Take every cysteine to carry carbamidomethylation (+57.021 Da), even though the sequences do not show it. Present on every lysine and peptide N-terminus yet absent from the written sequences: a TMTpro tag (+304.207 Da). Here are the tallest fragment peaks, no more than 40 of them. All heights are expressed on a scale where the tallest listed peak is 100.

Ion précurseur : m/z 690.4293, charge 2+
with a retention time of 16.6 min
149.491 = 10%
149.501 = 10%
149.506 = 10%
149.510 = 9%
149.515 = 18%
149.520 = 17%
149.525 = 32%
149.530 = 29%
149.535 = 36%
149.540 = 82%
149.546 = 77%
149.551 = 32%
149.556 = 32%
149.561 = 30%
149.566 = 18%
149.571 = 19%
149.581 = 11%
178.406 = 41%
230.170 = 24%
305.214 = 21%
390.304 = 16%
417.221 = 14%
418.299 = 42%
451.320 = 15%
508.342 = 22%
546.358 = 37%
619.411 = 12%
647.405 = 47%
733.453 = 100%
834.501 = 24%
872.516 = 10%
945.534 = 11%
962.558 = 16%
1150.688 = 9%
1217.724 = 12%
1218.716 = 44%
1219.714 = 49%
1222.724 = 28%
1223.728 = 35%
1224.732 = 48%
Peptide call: LQTPQGK (99%)
Modifications: only the fixed ones | Molecular formula: C49[13C]14H108N12[15N]4O17 | Calculated mass: 1378.8429 Da | Backbone bonds with an ion: 5 of 6 | Source protein: Disintegrin and metalloproteinase domain-containing protein 19 (ADAM19, Q9H013) | Organism: Homo sapiens | Measured neutral mass: 1378.844 Da | Order taken from the database: P4-Q5
Identified fragments:
451.320 y1
508.342 y2
733.453 y4
834.501 y5
962.558 y6
418.299 b1
546.358 b2
647.405 b3
872.516 b5
945.534 y6-NH3
390.304 a1
619.411 a3
305.214 whole tag

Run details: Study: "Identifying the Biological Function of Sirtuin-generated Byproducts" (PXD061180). The sample under study is from Homo sapiens. Sample details: strain: HCT116; material: cell lysate; extract: soluble fraction after 48-58 °C heat gradient; multiplexed treatments: water control, O-acetyl-ADP-ribose, ADP-ribose, nicotinamide, NAD, AMP (1 mM each). Cleaved with trypsin. How were the spectra acquired? On Orbitrap Fusion Lumos, using HCD.